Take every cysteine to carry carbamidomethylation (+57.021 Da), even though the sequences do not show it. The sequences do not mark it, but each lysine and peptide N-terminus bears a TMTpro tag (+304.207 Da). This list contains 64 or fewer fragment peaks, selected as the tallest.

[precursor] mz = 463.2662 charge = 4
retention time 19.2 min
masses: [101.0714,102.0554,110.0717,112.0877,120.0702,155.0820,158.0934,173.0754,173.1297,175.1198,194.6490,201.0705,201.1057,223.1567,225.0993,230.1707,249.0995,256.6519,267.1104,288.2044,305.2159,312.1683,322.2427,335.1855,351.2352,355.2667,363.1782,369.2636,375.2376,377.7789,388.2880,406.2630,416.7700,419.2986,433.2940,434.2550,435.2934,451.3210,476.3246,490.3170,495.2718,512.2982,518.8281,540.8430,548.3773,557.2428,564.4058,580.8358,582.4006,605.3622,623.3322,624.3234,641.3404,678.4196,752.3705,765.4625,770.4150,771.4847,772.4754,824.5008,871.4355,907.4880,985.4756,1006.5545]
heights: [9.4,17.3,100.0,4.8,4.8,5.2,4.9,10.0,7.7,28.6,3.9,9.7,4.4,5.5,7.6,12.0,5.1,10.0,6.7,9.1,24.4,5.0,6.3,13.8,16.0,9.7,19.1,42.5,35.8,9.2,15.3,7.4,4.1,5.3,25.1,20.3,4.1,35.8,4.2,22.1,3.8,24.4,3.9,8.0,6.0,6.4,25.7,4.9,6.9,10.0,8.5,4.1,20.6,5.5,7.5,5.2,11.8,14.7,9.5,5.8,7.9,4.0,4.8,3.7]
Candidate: KQNTEEHSLR (confident, 99%)
Monoisotopic mass: 1849.0303 Da; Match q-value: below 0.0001; From protein: Zinc transporter ZIP12 (Slc39a12, Q5FWH7); Taxon: Mus musculus; Order not fixed by the main ion series: none
Fragment assignments: 175.12 = y1, 288.20 = y2, 375.24 = y3, 512.30 = y4, 256.65 = y4(2+), 641.34 = y5, 871.44 = y7, 985.48 = y8, 369.26 = b1(2+), 433.29 = b2(2+), 490.32 = b3(2+), 540.84 = b4(2+), 605.36 = b5(2+), 158.09 = y1-NH3, 495.27 = y4-NH3, 623.33 = y5-H2O, 312.17 = y5-H2O(2+), 752.37 = y6-H2O, 225.10 = int. HS, 249.10 = int. EH-H2O, 267.11 = int. EH, 101.07 = imm Q, 102.06 = imm E, 110.07 = imm H, 112.09 = imm R-NH3, 305.22 = intact tag

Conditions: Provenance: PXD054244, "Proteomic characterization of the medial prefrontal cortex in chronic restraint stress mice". organism=Mus musculus. Recorded for this sample: material: medial prefrontal cortex. The digestion used trypsin. The spectra were recorded on Orbitrap Fusion Lumos.